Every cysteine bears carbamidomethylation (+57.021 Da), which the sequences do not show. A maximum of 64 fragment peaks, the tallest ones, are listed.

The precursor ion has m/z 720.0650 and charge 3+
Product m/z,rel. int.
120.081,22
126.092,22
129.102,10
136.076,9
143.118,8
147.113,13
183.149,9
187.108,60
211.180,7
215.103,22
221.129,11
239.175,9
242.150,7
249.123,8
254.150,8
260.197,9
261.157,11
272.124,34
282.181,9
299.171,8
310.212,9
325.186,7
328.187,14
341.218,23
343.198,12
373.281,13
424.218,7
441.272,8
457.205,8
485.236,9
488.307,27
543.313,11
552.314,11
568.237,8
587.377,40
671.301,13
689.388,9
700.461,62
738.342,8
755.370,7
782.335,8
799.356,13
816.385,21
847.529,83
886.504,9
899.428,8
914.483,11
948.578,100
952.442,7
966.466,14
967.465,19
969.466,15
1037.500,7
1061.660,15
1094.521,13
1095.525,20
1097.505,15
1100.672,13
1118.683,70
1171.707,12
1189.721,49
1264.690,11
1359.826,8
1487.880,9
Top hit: DVGVDNAGAK(+42.01)AGLTFLVDLIK
Match probability: 0.90
Calculated monoisotopic mass: 2157.1681 Da | Error: +2.3 ppm | Cleavages seen: 15 of 20 | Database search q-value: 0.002 | Neutral mass: 2157.173 Da | Stretches of unproven order: D1-V2, V4-A7, G8-A9
Marked peaks: F immonium 120.081, K(ac)-NH3 immonium 126.092, y1-H2O 129.102, K(ac) immonium 143.118, y1 147.113, a2 187.108, b2 215.103, internal TF-CO 221.129, internal AK(+42.01) 242.150, internal TF 249.123, y2 260.197, b3 272.124, internal GAK(+42.01) 299.171, internal LVD 328.187, internal AGLT 343.198, y3 373.281, internal LVDL 441.272, b10++ 485.236, y4 488.307, y5 587.377, b7 671.301, y6 700.461, b9-NH3 782.335, b9 799.356, y7 847.529, y8 948.578, b10-NH3 952.442, b10 969.466, y9 1061.660, y10-H2O 1100.672, y10 1118.683, y11-H2O 1171.707, y11 1189.721, y12 1359.826, y14 1487.880

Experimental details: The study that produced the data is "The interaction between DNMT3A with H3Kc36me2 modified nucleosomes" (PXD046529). The biological material was derived from Homo sapiens. Recorded for this sample: material: recombinant DNMT3A1 (1-427) in complex with H3Kc36me2 nucleosomes; treatment: EDC/sulfo-NHS cross-linking; extract: gel bands above DNMT3A1 1-427, tryptic digest. Protease for the digest: trypsin. The peptides were measured on Orbitrap Fusion Lumos.